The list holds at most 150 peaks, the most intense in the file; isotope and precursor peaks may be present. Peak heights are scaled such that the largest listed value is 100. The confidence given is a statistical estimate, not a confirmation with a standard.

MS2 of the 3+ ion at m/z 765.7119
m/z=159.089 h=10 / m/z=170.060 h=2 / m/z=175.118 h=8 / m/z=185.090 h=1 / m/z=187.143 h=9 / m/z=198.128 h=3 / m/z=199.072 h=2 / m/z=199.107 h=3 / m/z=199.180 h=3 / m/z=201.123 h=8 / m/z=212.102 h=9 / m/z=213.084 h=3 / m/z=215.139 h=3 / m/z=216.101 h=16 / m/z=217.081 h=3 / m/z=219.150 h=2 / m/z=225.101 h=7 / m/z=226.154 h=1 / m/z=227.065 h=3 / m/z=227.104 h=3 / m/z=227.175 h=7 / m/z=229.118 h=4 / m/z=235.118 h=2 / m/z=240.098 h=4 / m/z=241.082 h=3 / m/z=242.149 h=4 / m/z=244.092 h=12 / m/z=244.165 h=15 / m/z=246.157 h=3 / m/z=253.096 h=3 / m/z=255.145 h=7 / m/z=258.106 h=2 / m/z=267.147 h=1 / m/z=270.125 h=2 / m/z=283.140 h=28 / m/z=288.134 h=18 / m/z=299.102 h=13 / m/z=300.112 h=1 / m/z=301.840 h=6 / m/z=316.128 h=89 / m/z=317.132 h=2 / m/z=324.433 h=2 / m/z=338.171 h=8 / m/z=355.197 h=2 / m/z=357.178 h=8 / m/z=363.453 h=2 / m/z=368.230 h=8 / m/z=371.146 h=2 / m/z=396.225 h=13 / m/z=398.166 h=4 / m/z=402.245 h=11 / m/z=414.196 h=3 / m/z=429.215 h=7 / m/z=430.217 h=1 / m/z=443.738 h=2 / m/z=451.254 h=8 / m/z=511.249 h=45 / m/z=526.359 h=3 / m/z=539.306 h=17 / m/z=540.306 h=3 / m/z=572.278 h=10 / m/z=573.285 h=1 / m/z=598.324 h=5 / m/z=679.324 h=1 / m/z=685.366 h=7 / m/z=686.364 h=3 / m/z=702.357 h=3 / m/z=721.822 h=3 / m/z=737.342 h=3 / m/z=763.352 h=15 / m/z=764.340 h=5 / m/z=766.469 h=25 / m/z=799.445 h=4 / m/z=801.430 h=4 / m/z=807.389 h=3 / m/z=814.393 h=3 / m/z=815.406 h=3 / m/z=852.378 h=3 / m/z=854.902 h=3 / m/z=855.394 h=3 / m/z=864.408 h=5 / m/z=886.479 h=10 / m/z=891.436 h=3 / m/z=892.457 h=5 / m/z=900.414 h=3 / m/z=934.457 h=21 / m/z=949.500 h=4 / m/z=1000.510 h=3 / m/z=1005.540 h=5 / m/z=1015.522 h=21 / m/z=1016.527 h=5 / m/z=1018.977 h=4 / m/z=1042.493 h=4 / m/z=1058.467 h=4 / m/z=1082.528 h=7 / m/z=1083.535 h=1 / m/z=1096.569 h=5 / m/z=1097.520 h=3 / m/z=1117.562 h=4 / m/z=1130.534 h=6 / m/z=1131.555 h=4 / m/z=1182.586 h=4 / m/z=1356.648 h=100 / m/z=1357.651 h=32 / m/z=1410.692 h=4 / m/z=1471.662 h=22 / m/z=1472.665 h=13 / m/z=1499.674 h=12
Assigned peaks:
175.118,y_1+
246.157,y_2+
402.245,y_4+
539.306,y_5+
799.445,y_7+
886.479,y_8+
443.738,y_8++
1015.522,y_9+
1130.534,y_10+
1356.648,y_12+
1471.662,y_13+
316.128,b_2+
429.215,b_3+
288.134,a_2+
185.090,int. DP-CO
199.072,int. ES-H2O
199.107,int. PE-CO
201.123,int. ID-CO
212.102,int. PGG
213.084,int. DP
217.081,int. ES
227.104,int. PE
229.118,int. ID
242.149,int. GAI
283.140,int. PGGA
357.178,int. GAID
396.225,int. PGGAI
511.249,int. PGGAID
159.089,imm(W)
317.132,b_2+ 13C
430.217,b_3+ 13C
540.306,y_5+ 13C
1016.527,y_9+ 13C
1357.651,y_12+ 13C
1472.665,y_13+ 13C
Rank 1: WEIPGGAIDPEDESFLHGVAR (prob. 90%)
Formula: C103H151N27O33 | Monoisotopic mass: 2294.0968 Da | Mass error: +7.4 ppm | Cleavages seen: 12 of 20 | Protein's organism: Sordaria macrospora | Observed mass: 2294.114 Da | Residues whose order the peaks leave open: W1-E2, P4-I8, P10-E11, F15-L16, G18-V19

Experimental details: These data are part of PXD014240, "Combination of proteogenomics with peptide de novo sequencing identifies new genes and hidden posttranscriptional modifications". Species: Sordaria macrospora. Sample details: strain: R19027 (wild type); genotype: wild type; genome: PRJNA391581; material: mycelium; time: 7 days; medium: BMM liquid medium; method: trypsin digestion, pH 8. Proteins were cut into peptides with trypsin.